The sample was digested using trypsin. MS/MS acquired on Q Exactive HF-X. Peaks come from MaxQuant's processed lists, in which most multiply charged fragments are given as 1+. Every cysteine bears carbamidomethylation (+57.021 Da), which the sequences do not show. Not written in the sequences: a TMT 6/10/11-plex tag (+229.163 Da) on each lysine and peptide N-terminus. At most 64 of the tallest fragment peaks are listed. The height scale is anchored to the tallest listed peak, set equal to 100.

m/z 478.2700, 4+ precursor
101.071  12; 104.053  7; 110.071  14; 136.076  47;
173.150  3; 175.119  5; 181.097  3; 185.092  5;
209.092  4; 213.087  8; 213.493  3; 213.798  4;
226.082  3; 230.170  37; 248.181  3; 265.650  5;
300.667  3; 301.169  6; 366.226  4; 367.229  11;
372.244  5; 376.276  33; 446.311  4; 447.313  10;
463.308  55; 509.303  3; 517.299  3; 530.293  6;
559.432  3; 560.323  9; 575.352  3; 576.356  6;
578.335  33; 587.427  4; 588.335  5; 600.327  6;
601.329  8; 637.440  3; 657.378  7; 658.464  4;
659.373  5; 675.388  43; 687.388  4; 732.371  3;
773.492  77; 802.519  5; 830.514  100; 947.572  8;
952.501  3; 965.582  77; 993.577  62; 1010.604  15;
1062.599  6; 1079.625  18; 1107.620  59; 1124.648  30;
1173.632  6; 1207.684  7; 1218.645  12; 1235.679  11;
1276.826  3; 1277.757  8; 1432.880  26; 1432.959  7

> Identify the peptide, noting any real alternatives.
* KADGYNQPDSK: 0.99

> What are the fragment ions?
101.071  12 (immonium Q); 104.053  7 (n/a); 110.071  14 (n/a); 136.076  47 (immonium Y);
173.150  3 (n/a); 175.119  5 (n/a); 181.097  3 (n/a); 185.092  5 (PD-CO internal);
209.092  4 (n/a); 213.087  8 (PD internal); 213.493  3 (n/a); 213.798  4 (n/a);
226.082  3 (n/a); 230.170  37 (whole tag); 248.181  3 (n/a); 265.650  5 (n/a);
300.667  3 (n/a); 301.169  6 (n/a); 366.226  4 (n/a); 367.229  11 (n/a);
372.244  5 (n/a); 376.276  33 (y1); 446.311  4 (n/a); 447.313  10 (n/a);
463.308  55 (y2); 509.303  3 (n/a); 517.299  3 (n/a); 530.293  6 (n/a);
559.432  3 (a1); 560.323  9 (y3-H2O); 575.352  3 (n/a); 576.356  6 (n/a);
578.335  33 (y3); 587.427  4 (b1); 588.335  5 (n/a); 600.327  6 (n/a);
601.329  8 (n/a); 637.440  3 (n/a); 657.378  7 (y4-H2O); 658.464  4 (b2);
659.373  5 (n/a); 675.388  43 (y4); 687.388  4 (n/a); 732.371  3 (n/a);
773.492  77 (b3); 802.519  5 (a4); 830.514  100 (b4); 947.572  8 (n/a);
952.501  3 (n/a); 965.582  77 (a5); 993.577  62 (b5); 1010.604  15 (n/a);
1062.599  6 (n/a); 1079.625  18 (a6); 1107.620  59 (b6); 1124.648  30 (n/a);
1173.632  6 (n/a); 1207.684  7 (a7); 1218.645  12 (b7-NH3); 1235.679  11 (b7);
1276.826  3 (n/a); 1277.757  8 (n/a); 1432.880  26 (n/a); 1432.959  7 (n/a)

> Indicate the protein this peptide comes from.
Heterogeneous nuclear ribonucleoprotein Q (SYNCRIP, O60506), residues 566 to 576; it is shared, with other genes numbering 1.